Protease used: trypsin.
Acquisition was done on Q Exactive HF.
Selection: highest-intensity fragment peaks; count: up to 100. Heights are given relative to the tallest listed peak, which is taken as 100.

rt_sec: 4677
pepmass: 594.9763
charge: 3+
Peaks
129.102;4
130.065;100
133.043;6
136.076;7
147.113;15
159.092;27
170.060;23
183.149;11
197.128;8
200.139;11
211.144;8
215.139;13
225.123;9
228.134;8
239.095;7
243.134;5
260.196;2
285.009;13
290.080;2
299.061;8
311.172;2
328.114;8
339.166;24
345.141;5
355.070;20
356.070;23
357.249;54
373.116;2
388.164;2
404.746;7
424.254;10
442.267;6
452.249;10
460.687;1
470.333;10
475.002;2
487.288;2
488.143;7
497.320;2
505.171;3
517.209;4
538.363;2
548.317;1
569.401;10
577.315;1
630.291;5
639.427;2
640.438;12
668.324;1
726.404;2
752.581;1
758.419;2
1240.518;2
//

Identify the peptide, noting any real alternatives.
ELNIC[Carbamidomethyl]PDDWAVIPIK (99%)

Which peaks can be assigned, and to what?
y1 at 147.113 | y2 at 260.196 | y3 at 357.249 | y4 at 470.333 | y5 at 569.401 | y6 at 640.438 | y10²⁺ at 577.315 | b2 at 243.134 | b5 at 630.291 | y1-H2O at 129.102 | b2-H2O at 225.123 | b3-H2O at 339.166 | b4-H2O at 452.249 | a2 at 215.139 | internal PDD at 328.114 | internal C[Carbamidomethyl]PD at 373.116 | internal NIC[Carbamidomethyl] at 388.164 | internal C[Carbamidomethyl]PDD at 488.143 | imm. C(cam) at 133.043 | imm. W at 159.092

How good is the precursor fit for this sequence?
From the calculated m/z, 594.9747, an error of +2.7 ppm follows.

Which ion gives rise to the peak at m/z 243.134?
For m/z 243.134, the assignment is b2: the first 2 residues (EL), charge 1+.

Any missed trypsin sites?
Count: 0.